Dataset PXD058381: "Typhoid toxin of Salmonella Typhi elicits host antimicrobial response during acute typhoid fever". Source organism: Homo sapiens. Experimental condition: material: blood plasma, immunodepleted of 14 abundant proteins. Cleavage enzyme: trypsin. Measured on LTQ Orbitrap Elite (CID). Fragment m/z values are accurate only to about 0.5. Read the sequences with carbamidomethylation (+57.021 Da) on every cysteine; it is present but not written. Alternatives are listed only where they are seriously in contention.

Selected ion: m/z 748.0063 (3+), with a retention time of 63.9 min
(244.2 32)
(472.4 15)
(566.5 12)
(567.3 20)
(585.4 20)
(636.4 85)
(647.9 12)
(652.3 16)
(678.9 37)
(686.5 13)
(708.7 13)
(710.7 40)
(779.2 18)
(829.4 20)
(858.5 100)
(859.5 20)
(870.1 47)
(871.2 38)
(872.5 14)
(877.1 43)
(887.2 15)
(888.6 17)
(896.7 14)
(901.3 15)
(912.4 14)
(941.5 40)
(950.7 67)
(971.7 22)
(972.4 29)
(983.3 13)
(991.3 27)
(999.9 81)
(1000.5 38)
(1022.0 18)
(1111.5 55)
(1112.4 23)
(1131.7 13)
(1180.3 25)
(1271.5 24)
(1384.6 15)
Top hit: [Formyl]-KCSYTEDAQCIDGTIEVPK
Probability correct: 65%
Other possibilities: KCS[Formyl]YTEDAQCIDGTIEVPK, probability 10%; KCSYT[Formyl]EDAQCIDGTIEVPK, probability 10%
Localization is not certain.
Source protein: Beta-2-glycoprotein 1 (APOH, P02749)
Peak labels (best match): y2 (244.2), y4 (472.4), y10(2+) (566.5), b4 (567.3), y5 (585.4), b10(2+) (636.4), y6 (686.5), b13(2+) or y14-H2O(2+) (779.2), b14(2+) or y15-H2O(2+) (829.4), y8 (858.5), y8 isotope (859.5), b15-H2O(2+) (877.1), b7 (912.4), b16-H2O(2+) (941.5), b16(2+) (950.7), y9 (971.7), b8 (983.3), b17(2+) (999.9), b9 (1111.5), b9 isotope (1112.4), y10 (1131.7), b10 (1271.5), b11 (1384.6)